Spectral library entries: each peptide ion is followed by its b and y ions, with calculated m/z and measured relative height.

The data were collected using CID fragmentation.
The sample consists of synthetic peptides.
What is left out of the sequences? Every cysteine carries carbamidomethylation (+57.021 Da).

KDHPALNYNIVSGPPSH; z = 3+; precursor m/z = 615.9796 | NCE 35
```
191.0977   1 <b3++>
219.1108   1 <y4++>
243.1088   1 <y2+>
244.1292   1 <b2+>
247.6215   1 <y5++>
275.1426   1 <b5++>
291.1375   1 <y6++>
331.6847   1 <b6++>
340.1616   2 <y3+>
340.6718   4 <y7++>
381.1881   5 <b3+>
388.7061   2 <b7++>
397.2138   1 <y8++>
437.2143   24 <y4+>
454.2352   1 <y9++>
470.2378   3 <b8++>
478.2408   1 <b4+>
494.2358   31 <y5+>
527.2593   15 <b9++>
535.7669   2 <y10++>
549.2780   3 <b5+>
581.2678   80 <y6+>
583.8013   70 <b10++>
592.7884   2 <y11++>
633.3355   100 <b11++>
649.3304   2 <y12++>
662.3621   7 <b6+>
676.8515   51 <b12++>
680.3362   63 <y7+>
705.3622   31 <b13++>
733.3754   13 <y14++>
753.8886   1 <b14++>
776.4050   3 <b7+>
793.4203   10 <y8+>
801.9048   5 <y15++>
802.4150   5 <b15++>
845.9310   4 <b16++>
859.4183   3 <y16++>
907.4632   4 <y9+>
939.4683   3 <b8+>
1053.5112   4 <b9+>
1070.5265   1 <y10+>
1166.5953   4 <b10+>
1184.5695   1 <y11+>
1265.6637   1 <b11+>
1297.6536   1 <y12+>
1352.6957   1 <b12+>
1368.6907   1 <y13+>
1409.7172   1 <b13+>
1465.7434   1 <y14+>
```

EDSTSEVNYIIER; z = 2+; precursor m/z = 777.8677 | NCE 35
```
245.0768   2 <b2+>
304.1616   16 <y2+>
332.1089   2 <b3+>
404.2216   1 <y6++>
417.2456   52 <y3+>
433.1565   3 <b4+>
453.7558   1 <y7++>
518.2771   1 <y8++>
520.1885   3 <b5+>
530.3297   51 <y4+>
561.7931   1 <y9++>
612.3170   3 <y10++>
649.2311   8 <b6+>
655.8329   9 <y11++>
693.3930   32 <y5+>
713.3464   4 <y12++>
748.2996   16 <b7+>
807.4359   100 <y6+>
862.3425   6 <b8+>
906.5043   75 <y7+>
1025.4058   11 <b9+>
1035.5470   43 <y8+>
1122.5790   43 <y9+>
1138.4899   16 <b10+>
1223.6266   10 <y10+>
1251.5740   8 <b11+>
1310.6587   7 <y11+>
1380.6166   5 <b12+>
1425.6857   1 <y12+>
```

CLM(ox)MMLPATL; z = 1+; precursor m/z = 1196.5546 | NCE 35
```
401.2395   3 <y4+>
421.1574   2 <b3+>
514.3235   6 <y5+>
552.1979   2 <b4+>
645.3640   1 <y6+>
683.2383   15 <b5+>
776.4045   1 <y7+>
796.3224   100 <b6+>
893.3752   3 <b7+>
923.4399   2 <y8+>
964.4123   15 <b8+>
1036.5239   1 <y9+>
1065.4600   50 <b9+>
```

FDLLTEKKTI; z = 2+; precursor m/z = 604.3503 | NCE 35
```
233.1496   16 <y2+>
263.1026   22 <b2+>
360.2185   5 <y6++>
361.2445   12 <y3+>
376.1867   50 <b3+>
416.7606   11 <y7++>
424.2316   1 <b7++>
473.3026   100 <y8++>
488.2791   8 <b8++>
489.2708   38 <b4+>
489.3395   38 <y4+>
530.8160   17 <y9++>
538.8030   93 <b9++>
590.3184   4 <b5+>
618.3821   11 <y5+>
719.3610   83 <b6+>
719.4298   83 <y6+>
832.5139   33 <y7+>
847.4560   6 <b7+>
945.5979   11 <y8+>
975.5510   55 <b8+>
1060.6249   1 <y9+>
1076.5986   2 <b9+>
```